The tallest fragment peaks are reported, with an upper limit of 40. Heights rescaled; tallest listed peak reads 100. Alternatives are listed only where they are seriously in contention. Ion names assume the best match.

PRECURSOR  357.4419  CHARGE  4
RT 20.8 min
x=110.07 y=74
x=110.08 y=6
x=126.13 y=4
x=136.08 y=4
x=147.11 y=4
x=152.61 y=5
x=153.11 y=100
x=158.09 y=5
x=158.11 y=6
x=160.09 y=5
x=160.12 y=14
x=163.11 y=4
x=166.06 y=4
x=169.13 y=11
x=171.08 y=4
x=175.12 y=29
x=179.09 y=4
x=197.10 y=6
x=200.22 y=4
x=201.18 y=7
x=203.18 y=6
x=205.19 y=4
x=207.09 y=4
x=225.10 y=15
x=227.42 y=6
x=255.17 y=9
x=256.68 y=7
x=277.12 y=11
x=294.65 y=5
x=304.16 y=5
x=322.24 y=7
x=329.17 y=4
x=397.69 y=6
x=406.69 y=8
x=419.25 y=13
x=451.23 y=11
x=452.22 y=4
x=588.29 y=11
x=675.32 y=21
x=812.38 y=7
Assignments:
110.07	imm. H
158.09	y1-NH3
175.12	y1
197.10	int(HS-CO)
207.09	int(HS-H2O)
225.10	int(HS)
277.12	int(FE)
294.65	y4 2+
304.16	y2
397.69	y6-H2O 2+
406.69	y6 2+
419.25	b1
451.23	y3
588.29	y4
675.32	y5
812.38	y6
ID: [iTRAQ8plex]-NPVHSHFER
ID confidence: high
Modified residues: an iTRAQ 8-plex tag on the N-terminus | Elemental formula: C56[13C]7H95N20[15N]O17 | Calculated mass: 1425.7420 Da | Explained intensity: 50% | Bond coverage: 7 of 8 | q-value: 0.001 | Taxon: Capra hircus | Precursor neutral mass: 1425.738 Da | Order not shown by the fragments: P2-V3

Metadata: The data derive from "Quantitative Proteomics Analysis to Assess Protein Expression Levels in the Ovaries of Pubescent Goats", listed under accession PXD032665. Sample origin: Capra hircus. Protein cleavage by trypsin. Measured on Q Exactive HF.